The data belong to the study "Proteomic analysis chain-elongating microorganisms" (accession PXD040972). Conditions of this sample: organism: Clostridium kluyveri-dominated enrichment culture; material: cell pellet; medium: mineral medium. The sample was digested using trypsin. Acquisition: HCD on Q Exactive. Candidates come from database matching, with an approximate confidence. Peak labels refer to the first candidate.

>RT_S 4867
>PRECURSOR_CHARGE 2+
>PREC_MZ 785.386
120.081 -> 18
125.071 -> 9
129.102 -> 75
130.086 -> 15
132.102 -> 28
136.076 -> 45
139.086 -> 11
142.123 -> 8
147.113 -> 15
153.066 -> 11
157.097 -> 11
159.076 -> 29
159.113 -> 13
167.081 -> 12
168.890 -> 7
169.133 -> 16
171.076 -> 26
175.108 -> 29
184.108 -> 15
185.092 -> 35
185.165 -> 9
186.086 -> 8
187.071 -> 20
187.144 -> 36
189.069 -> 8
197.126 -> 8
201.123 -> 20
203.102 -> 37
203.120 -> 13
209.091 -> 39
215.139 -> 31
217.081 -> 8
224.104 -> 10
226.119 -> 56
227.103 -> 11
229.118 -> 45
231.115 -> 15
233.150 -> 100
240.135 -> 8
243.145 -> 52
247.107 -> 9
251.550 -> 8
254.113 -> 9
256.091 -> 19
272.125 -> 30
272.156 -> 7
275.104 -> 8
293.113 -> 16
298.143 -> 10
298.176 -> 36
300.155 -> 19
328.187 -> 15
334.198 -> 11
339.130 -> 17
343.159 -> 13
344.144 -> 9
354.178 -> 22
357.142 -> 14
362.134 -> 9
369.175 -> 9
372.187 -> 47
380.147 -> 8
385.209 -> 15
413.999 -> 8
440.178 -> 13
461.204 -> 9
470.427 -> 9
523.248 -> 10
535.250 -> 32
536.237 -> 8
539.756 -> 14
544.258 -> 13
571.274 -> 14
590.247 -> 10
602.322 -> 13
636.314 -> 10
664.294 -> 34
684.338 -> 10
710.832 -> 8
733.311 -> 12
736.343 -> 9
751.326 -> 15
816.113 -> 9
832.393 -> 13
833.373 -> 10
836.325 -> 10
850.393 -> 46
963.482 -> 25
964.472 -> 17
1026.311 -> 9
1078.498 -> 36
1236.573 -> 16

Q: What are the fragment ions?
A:
ion	m/z
y1	132.102
y2	233.150
y3	334.198
b2	243.145
b3	372.187
b4	535.250
b5	664.294
b6	751.326
b7	850.393
b8	963.482
b9	1078.498
b9^2	539.756
b11	1236.573
y2-H2O	215.139
b2-NH3	226.119
b3-H2O	354.178
b6-H2O	733.311
b7-NH3	833.373
b13-H2O^2	710.832
internal LDA	300.155
internal VLD	328.187
internal YES-H2O	362.134
internal YES	380.147
imm(Y)	136.076

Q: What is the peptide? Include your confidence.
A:
* NKEYESVLDASTTI (99%)

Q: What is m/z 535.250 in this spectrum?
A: At m/z 535.250: b4, corresponding to the first 4 residues (NKEY), charge 1+.

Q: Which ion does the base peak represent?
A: That's y2 at m/z 233.150, in other words the last 2 residues (TI), charge 1+.

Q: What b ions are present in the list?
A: b2, b3, b4, b5, b6, b7, b8, b9 and b11.